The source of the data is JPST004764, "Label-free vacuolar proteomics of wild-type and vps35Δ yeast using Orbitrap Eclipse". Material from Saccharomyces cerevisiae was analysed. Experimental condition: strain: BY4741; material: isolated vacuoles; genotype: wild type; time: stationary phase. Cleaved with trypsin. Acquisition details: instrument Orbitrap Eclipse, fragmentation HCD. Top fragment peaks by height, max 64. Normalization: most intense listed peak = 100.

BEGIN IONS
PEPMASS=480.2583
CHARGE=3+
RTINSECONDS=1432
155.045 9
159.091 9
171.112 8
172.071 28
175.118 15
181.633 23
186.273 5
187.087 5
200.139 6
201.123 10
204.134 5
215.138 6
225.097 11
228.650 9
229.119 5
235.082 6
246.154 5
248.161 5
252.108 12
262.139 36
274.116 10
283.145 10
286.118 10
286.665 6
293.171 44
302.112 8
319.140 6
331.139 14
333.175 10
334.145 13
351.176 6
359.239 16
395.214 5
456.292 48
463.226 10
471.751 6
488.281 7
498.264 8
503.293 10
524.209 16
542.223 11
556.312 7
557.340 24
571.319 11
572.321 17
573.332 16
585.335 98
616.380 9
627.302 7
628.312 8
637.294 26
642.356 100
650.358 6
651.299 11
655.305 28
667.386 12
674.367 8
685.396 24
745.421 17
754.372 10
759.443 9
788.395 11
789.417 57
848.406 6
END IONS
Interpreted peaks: 175.12 y1 +R, 359.24 y3 +AL, 456.29 y4 +P, 228.65 y4(2+), 557.34 y5 +T, 685.40 y6 +Q, 225.10 b2 +SH, 542.22 b5 +EST, 655.31 b6 +L, 754.37 b7 +V, 667.39 y6-H2O, 524.21 b5-H2O, 637.29 b6-H2O
Putative peptide: SHESTLVQTPALR (0.99)
Modified residues: none; Monoisotopic mass: 1437.7576 Da; Precursor mass error: -3.1 ppm; Bond coverage: 8 of 12; From protein: Importin subunit alpha (SRP1, Q02821); Measured neutral mass: 1437.753 Da; Termini: one end was not made by the enzyme; Order taken from the database: S1-H2, E3-T5, A11-L12